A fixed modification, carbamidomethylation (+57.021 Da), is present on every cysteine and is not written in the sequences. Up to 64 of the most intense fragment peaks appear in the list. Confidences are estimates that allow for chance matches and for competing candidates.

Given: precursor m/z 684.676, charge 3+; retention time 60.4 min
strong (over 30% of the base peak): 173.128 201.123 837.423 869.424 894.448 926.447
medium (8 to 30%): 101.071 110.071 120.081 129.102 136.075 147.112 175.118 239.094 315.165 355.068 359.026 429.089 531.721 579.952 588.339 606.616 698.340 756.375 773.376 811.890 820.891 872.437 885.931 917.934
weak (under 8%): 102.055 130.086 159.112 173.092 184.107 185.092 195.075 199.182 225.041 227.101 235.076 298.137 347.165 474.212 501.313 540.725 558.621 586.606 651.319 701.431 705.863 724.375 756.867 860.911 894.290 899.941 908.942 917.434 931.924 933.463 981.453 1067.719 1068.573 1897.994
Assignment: TVNPETERPYTISM[Oxidation]IER
ID confidence: 90%
Modified residues: oxidation on M14
Cleavages seen: 5 of 16
Observed mass: 2051.006 Da
Residues the ladder does not order: T1-V2, T6-E16
Peak labels: [(102.055, "immonium E"), (136.075, "immonium Y"), (173.128, "a2"), (175.118, "y1"), (201.123, "b2"), (227.101, "PE internal"), (235.076, "SM[Oxidation] internal"), (298.137, "b3-NH3"), (315.165, "b3"), (579.952, "y14+++"), (724.375, "y12-CH4SO++"), (756.375, "y12++"), (811.890, "y13-H2O++"), (820.891, "y13++"), (837.423, "y14-CH4SO++"), (860.911, "y14-NH3++"), (869.424, "y14++"), (894.448, "y15-CH4SO++"), (917.434, "y15-H2O++"), (917.934, "y15-NH3++"), (926.447, "y15++")]

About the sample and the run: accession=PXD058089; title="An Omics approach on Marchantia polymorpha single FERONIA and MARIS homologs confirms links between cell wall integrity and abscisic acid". Sample organism: Marchantia polymorpha. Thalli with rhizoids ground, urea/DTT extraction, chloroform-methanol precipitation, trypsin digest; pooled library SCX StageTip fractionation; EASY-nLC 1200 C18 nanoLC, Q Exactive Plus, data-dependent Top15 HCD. Sample details: run type: fraction series; material: thallus with rhizoids; pooled conditions: Tak-1, Tak-2, Mpfer-1, Mpmri-1; extract: strong cation exchange fractionation; fraction: SCX fraction 8. The proteins were cleaved with trypsin. Measured on Q Exactive Plus (HCD).